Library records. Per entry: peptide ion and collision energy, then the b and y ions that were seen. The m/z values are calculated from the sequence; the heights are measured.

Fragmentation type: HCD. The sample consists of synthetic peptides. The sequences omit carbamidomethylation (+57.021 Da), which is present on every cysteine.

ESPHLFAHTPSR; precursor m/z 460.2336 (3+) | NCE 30
<pre>
175.119:18 y1,
180.106:4 y3^2+,
217.082:6 b2,
230.629:4 y4^2+,
262.151:3 y2,
299.159:6 y5^2+,
334.677:3 y6^2+,
359.204:61 y3,
408.212:6 y7^2+,
460.251:100 y4,
464.754:15 y8^2+,
533.283:22 y9^2+,
564.278:5 b5,
581.809:13 y10^2+,
597.310:10 y5,
625.325:2 y11^2+,
668.347:6 y6,
711.346:1 b6,
782.383:5 b7,
815.416:14 y7,
928.500:11 y8
</pre>

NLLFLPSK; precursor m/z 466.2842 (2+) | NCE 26
<pre>
147.113:3 y1,
228.134:40 b2,
234.145:3 y2,
331.198:72 y3,
341.218:21 b3,
352.721:2 y6^2+,
444.282:18 y4,
488.287:2 b4,
591.350:55 y5,
704.434:100 y6,
817.518:2 y7
</pre>

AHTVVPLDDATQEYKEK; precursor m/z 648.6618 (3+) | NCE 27
<pre>
147.113:4 y1,
209.103:62 b2,
276.155:5 y2,
303.174:7 b6^2+,
310.151:13 b3,
404.250:4 y3,
409.219:8 b4,
463.235:14 y7^2+,
474.743:5 b9^2+,
498.753:11 y8^2+,
508.288:39 b5,
556.267:10 y9^2+,
567.314:9 y4,
605.341:1 b6,
613.780:6 y10^2+,
696.356:12 y5,
718.425:2 b7,
718.849:100 y12^2+,
768.383:27 y13^2+,
817.917:10 y14^2+,
824.415:14 y6,
833.452:1 b8,
868.441:43 y15^2+,
899.436:3 b16^2+,
925.463:18 y7,
948.479:7 b9,
996.500:8 y8,
1019.516:4 b10,
1111.527:7 y9,
1226.554:13 y10,
1339.638:2 y11,
1436.690:19 y12
</pre>

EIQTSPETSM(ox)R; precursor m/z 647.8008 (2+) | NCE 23
<pre>
175.119:2 y1,
243.134:9 b2,
322.154:2 y2,
368.668:11 y6^2+,
371.193:22 b3,
409.186:7 y3,
412.184:3 y7^2+,
462.708:1 y8^2+,
472.240:10 b4,
510.234:9 y4,
526.737:47 y9^2+,
559.272:11 b5,
583.280:2 y10^2+,
736.329:100 y6,
823.361:30 y7,
924.409:32 y8,
1052.468:10 y9
</pre>

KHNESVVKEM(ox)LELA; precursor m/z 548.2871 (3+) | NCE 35
<pre>
203.139:100 y2,
255.127:8 b4^2+,
266.161:37 b2,
298.643:15 b5^2+,
348.177:13 b6^2+,
380.204:9 b3,
397.711:5 b7^2+,
461.759:3 b8^2+,
509.247:19 b4,
526.280:15 b9^2+,
567.807:28 y10^2+,
592.301:5 y5,
596.279:19 b5,
599.798:49 b10^2+,
656.340:40 b11^2+,
689.350:47 y12^2+,
695.347:51 b6,
720.861:35 b12^2+,
777.403:15 b13^2+,
794.416:73 b7,
922.510:11 b8,
1051.553:4 b9
</pre>

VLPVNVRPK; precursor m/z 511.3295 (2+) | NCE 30
<pre>
147.113:2 y1,
213.160:9 b2,
244.166:9 y2,
400.267:2 y3,
405.253:100 y7^2+,
461.795:5 y8^2+,
499.335:2 y4,
613.378:16 y5,
712.446:6 y6,
809.499:29 y7
</pre>